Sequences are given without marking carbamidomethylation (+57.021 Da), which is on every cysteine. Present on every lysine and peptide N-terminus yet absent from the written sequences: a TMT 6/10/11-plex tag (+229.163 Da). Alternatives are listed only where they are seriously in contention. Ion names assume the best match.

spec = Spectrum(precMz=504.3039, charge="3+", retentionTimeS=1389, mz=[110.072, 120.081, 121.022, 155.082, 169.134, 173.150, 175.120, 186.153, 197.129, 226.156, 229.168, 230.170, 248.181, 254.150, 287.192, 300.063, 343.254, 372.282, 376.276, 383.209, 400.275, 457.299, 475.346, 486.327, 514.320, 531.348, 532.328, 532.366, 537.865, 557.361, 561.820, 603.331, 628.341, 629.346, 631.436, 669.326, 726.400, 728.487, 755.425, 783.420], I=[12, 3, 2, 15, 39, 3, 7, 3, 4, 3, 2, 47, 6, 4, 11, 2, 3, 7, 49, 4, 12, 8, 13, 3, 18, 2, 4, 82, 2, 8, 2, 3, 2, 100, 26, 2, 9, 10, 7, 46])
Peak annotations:
m/z 155.08: internal-PG
m/z 169.13: internal-PV-CO
m/z 197.13: internal-PV
m/z 230.17: tag ion
m/z 254.15: internal-GPV
m/z 287.19: b1
m/z 372.28: a2
m/z 376.28: y1
m/z 400.28: b2
m/z 457.30: b3
m/z 475.35: y2
m/z 486.33: a4
m/z 514.32: b4
m/z 532.37: y3
m/z 629.35: b5
m/z 631.44: y4
m/z 726.40: b6
m/z 728.49: y5
m/z 755.43: a7
m/z 783.42: b7
Rank 1: GLGGDPGPVGVK
Confidence: 99%
Formula: C62[13C]8H117N15[15N]2O19
Theoretical neutral mass: 1509.8921 Da
Share of listed intensity explained: 87%
Bond coverage: 11 of 11
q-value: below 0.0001
Residues the ladder does not order: none

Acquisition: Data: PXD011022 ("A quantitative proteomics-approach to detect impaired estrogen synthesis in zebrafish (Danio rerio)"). Species: Danio rerio. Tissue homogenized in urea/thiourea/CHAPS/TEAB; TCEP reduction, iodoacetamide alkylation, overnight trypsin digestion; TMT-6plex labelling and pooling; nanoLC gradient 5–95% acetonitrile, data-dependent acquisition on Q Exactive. Digestion enzyme: trypsin. Instrument used: Q Exactive.